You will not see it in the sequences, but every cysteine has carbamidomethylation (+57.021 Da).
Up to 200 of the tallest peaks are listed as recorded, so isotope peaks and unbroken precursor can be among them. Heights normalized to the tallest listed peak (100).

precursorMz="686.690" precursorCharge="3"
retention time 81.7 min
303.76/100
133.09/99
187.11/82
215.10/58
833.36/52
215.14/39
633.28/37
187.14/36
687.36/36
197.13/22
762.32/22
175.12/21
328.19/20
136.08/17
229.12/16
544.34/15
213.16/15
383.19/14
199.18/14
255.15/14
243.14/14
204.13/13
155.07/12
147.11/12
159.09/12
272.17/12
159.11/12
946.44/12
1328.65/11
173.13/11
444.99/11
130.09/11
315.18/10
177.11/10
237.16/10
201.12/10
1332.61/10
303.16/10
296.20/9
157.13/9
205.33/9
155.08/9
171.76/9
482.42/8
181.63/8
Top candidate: DVLLSVVGDLTIAESNCPR
Assignment confidence: very strong
Not ruled out: none found
Monoisotopic mass: 2057.0463 Da; Share of listed intensity explained: 33%; Backbone bonds with an ion: 8 of 18; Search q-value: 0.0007; Protein: Collagen alpha-3(VI) chain (COL6A3, A0A5F5PTP6); Organism: Equus caballus; Neutral mass: 2057.048 Da; Residues the ladder does not order: D1-V2, L4-T11, S15-C17
Fragment annotation: 175.12: y1, 187.11: a2, 215.10: b2, 255.15: y2-NH3, 272.17: y2, 328.19: b3, 633.28: y5, 762.32: y6, 833.36: y7, 946.44: y8

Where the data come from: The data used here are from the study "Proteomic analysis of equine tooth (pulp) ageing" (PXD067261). Origin (species): Equus caballus. Label-free proteomics of horse cheek tooth dental pulp to characterise protein changes with ageing and dental disease. Teeth came from mature adult, old healthy and diseased (apical infection) horses, with old healthy teeth as age-matched controls for disease. The protease here was trypsin. Source instrument: Q Exactive HF.